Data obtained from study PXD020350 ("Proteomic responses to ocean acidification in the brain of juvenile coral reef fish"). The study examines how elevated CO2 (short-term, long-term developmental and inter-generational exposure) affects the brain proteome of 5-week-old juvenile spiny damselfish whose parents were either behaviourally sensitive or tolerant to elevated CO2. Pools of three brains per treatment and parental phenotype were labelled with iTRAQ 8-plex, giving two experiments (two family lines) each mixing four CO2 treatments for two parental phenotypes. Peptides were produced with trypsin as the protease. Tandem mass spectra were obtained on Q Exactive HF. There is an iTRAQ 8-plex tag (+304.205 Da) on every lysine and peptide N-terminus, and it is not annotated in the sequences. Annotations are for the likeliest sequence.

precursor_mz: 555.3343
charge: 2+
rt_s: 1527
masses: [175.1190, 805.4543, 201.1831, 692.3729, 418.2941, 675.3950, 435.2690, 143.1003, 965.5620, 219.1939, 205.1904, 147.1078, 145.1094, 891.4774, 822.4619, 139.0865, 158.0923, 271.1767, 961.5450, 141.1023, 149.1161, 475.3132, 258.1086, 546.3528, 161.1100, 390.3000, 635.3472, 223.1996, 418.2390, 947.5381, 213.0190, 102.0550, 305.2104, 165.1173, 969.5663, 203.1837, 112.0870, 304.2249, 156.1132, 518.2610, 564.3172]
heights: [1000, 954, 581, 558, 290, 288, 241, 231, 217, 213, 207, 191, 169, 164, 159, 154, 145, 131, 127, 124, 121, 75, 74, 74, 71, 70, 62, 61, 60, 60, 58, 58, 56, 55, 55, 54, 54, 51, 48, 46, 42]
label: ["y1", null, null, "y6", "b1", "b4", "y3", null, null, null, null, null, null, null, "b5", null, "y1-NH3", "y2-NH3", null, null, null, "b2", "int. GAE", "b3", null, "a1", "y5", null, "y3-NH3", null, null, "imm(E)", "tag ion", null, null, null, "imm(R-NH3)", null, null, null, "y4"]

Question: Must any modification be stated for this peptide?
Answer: Modifications to report: none.

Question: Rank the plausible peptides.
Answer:
* IGAEFLR: 0.99

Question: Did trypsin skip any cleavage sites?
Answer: Zero.

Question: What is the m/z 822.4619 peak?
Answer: The peak at m/z 822.4619 is assigned to b5, which represents the first 5 residues (IGAEF), charge 1+.

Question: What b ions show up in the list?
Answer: b1, b2, b3, b4 and b5.

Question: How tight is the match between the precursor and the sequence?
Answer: The error is -0.6 ppm, given a calculated m/z of 555.3347.